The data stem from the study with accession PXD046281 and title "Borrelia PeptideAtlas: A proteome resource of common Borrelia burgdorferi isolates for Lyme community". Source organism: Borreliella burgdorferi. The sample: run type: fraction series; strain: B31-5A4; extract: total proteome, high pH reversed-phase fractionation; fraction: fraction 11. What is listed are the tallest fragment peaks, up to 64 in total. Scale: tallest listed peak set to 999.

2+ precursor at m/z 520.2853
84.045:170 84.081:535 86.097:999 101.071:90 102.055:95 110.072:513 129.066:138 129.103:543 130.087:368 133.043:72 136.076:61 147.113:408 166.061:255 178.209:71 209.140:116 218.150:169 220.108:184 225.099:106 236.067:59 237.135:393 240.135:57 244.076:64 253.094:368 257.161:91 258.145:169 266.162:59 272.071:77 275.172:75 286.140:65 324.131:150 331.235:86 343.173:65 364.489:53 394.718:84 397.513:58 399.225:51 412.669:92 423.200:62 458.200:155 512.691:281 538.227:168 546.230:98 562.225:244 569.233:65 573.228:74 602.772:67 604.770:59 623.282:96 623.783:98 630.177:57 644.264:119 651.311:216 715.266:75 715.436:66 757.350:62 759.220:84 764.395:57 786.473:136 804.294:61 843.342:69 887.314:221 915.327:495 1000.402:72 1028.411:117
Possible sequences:
* KES(ph)VKGIAK [very strong, 99%]
Chemical formula: C42H79N12O16P
Calculated mass: 1038.5475 Da
Explained intensity: 35%
Measured neutral mass: 1038.556 Da
Marked peaks:
| m/z | ion |
|---|---|
| 84.045 | immonium E-H2O |
| 84.081 | immonium K-NH3 |
| 86.097 | immonium L/I |
| 102.055 | immonium E |
| 129.103 | y1-H2O |
| 130.087 | y1-NH3 |
| 147.113 | y1 |
| 218.150 | y2 |
| 240.135 | b2-H2O |
| 258.145 | b2 |
| 331.235 | y3 |
| 764.395 | y7-H2O |